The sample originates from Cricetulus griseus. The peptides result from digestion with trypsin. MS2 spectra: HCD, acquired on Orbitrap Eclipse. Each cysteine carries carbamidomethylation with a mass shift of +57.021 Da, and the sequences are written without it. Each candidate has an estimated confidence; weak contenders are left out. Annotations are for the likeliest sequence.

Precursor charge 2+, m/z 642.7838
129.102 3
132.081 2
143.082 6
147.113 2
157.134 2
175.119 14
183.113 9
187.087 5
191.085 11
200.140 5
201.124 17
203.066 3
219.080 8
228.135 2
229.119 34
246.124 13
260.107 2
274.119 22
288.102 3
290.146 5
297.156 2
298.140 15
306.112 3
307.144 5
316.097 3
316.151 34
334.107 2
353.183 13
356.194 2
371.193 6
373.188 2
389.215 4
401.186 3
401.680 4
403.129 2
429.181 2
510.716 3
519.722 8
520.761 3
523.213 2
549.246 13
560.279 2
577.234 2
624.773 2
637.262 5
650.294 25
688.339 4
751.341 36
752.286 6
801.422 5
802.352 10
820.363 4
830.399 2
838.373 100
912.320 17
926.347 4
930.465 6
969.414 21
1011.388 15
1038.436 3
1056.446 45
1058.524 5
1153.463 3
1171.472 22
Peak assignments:
y(1)	175.119
y(2)	290.146
y(3)	389.215
y(4)	549.246
y(5)	650.294
y(6)	751.341
y(7)	838.373
y(8)	969.414
y(9)	1056.446
y(10)	1171.472
b(2)	229.119
b(3)	316.151
y(7)-H2O	820.363
y(9)-H2O	1038.436
y(9)-H2O^2	519.722
y(10)-H2O	1153.463
y(10)-H2O^2	577.234
b(3)-H2O	298.140
b(4)-H2O	429.181
a(2)	201.124
int(SM-CO)	191.085
int(DS)	203.066
int(SM)	219.080
int(CV)	260.107
int(SMS-H2O)	288.102
int(SMS)	306.112
int(DSM-H2O)	316.097
int(DSM)	334.107
Call: LDSMSTTCVDR [secure]
Modifications: only the fixed ones
Elemental formula: C49H85N15O21S2
Calculated mass: 1283.5486 Da
Backbone bonds with an ion: 10 of 10
Protein match: Nuclear cap-binding protein subunit 1 (Ncbp1, A0A8C2MCE4)
Observed mass: 1283.553 Da
Order not fixed by the main ion series: none